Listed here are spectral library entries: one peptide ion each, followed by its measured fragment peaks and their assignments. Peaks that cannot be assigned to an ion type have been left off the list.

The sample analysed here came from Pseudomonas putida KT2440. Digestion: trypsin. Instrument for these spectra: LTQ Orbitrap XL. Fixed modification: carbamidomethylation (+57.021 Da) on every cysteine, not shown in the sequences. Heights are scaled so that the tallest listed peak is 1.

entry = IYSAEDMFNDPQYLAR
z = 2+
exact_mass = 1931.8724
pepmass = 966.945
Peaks
mz=136.08 | ab=0.229 | id=Imm-Y
mz=175.12 | ab=0.256 | id=y1
mz=246.16 | ab=0.171 | id=y2
mz=249.16 | ab=0.261 | id=a2
mz=277.15 | ab=0.166 | id=b2
mz=747.41 | ab=1.000 | id=y6
mz=862.44 | ab=0.096 | id=y7
mz=976.48 | ab=0.251 | id=y8
mz=1123.55 | ab=0.299 | id=y9
mz=1254.60 | ab=0.171 | id=y10
mz=1369.62 | ab=0.269 | id=y11
mz=1498.65 | ab=0.071 | id=y12
mz=1656.72 | ab=0.140 | id=y14
END
Estimated confidence: confident, 99%

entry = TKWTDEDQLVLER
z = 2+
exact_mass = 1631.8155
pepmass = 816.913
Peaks
mz=175.12 | ab=0.146 | id=y1
mz=212.14 | ab=0.075 | id=b2-H2O
mz=230.15 | ab=0.607 | id=b2
mz=416.23 | ab=0.249 | id=b3
mz=417.24 | ab=0.244 | id=y3
mz=455.29 | ab=0.069 | id=int(LVLE)
mz=757.46 | ab=0.117 | id=y6
mz=766.39 | ab=0.032 | id=y12²⁺
mz=1001.52 | ab=0.133 | id=y8
mz=1116.54 | ab=0.309 | id=y9
mz=1217.60 | ab=0.709 | id=y10
mz=1403.68 | ab=1.000 | id=y11
END
Estimated confidence: confident, 99%